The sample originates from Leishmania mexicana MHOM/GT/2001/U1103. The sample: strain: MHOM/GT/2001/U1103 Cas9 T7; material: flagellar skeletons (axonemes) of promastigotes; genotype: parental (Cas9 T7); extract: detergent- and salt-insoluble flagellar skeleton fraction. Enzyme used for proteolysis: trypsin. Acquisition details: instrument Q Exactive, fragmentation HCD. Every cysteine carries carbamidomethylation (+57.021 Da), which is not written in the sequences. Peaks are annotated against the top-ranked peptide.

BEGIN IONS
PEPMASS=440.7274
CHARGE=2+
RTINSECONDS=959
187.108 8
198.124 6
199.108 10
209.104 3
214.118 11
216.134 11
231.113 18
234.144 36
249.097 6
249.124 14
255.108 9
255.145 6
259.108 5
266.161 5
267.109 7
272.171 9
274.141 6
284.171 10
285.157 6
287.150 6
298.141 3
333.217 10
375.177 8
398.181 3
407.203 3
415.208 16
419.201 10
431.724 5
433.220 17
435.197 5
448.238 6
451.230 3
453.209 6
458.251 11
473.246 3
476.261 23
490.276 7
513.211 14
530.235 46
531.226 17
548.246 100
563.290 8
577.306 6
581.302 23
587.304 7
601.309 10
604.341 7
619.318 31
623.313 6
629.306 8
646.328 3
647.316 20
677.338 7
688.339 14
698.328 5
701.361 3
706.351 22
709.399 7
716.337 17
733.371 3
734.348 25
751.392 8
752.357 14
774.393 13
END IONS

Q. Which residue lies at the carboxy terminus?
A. Lysine, i.e. K.

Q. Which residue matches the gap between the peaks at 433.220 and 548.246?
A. Delta = 115.026; match: aspartate (D) (residue mass 115.027).

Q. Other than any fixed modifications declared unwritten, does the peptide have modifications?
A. No.

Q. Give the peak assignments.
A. 234.144 = y2 +SK; 333.217 = y3 +V; 448.238 = y4 +D; 604.341 = y5 +R; 433.220 = b3 +EFR; 548.246 = b4 +D; 647.316 = b5 +V; 734.348 = b6 +S; 216.134 = y2-H2O; 259.108 = b2-H2O; 415.208 = b3-H2O; 530.235 = b4-H2O; 531.226 = b4-NH3; 629.306 = b5-H2O; 716.337 = b6-H2O; 249.124 = a2; 619.318 = a5; 706.351 = a6; 431.724 = p-H2O^2; 187.108 = internal VS; 419.201 = internal FRD

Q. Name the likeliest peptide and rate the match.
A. EFRDVSK - probable

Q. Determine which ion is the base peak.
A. The m/z 548.246 peak is b4, meaning the first 4 residues (EFRD), charge 1+.

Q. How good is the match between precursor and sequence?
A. The computed m/z is 440.7298; the error is therefore -5.4 ppm.